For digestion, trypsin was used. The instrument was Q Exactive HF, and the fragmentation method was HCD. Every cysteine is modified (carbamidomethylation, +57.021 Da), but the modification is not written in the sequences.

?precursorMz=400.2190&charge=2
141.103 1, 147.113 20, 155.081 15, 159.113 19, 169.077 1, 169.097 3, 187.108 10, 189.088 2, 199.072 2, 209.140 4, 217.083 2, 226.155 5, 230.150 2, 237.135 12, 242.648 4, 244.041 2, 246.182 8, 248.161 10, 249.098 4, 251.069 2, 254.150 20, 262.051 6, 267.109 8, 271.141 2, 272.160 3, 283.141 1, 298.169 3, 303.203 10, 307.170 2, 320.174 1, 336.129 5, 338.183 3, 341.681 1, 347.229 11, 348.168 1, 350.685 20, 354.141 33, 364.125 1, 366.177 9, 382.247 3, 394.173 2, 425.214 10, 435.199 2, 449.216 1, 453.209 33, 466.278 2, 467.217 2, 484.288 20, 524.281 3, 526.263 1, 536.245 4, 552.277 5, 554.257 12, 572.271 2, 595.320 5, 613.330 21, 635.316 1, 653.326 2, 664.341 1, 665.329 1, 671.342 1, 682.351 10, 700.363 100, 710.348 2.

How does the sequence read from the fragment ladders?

Neutral precursor mass: 798.423 Da, from m/z 400.2190 at charge 2+.

With water plus a proton (19.018) as the starting point, the y ladder from the C-terminus reads:
y1 147.113: +128.095 = K
y2 248.161: +101.048 = T
y3 347.229: +99.068 = V
y4 484.288: +137.059 = H
y5 613.330: +129.042 = E
y6 700.363: +87.033 = S
Mass difference, last y ion to MH+: 99.07 = V

b series, reading in from the N-terminus, initial value a proton (1.007):
b2 187.108: +186.101 = a mass that would fit S + V
b4 453.209: +266.101 = a mass that would fit E + H
b5 552.277: +99.068 = V
b6 653.326: +101.049 = T
Last b -> MH+ - H2O (whole peptide): 128.09 = K

Calculated mass 798.424 Da; matched peptide VSEHVTK.

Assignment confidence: 99%
Peak identities:
147.113,y1
159.113,a2
169.097,b2-H2O
187.108,b2
189.088,internal SE-CO
199.072,internal SE-H2O
209.140,internal HV-CO
217.083,internal SE
230.150,y2-H2O
237.135,internal HV
242.648,y4 2+
248.161,y2
249.098,internal EH-H2O
267.109,internal EH
307.170,y5 2+
320.174,internal HVT-H2O
336.129,internal SEH-H2O
338.183,internal HVT
341.681,y6-H2O 2+
347.229,y3
348.168,internal EHV-H2O
350.685,y6 2+
354.141,internal SEH
366.177,internal EHV
425.214,a4
435.199,b4-H2O
453.209,b4
466.278,y4-H2O
484.288,y4
524.281,a5
552.277,b5
595.320,y5-H2O
613.330,y5
635.316,b6-H2O
653.326,b6
682.351,y6-H2O
700.363,y6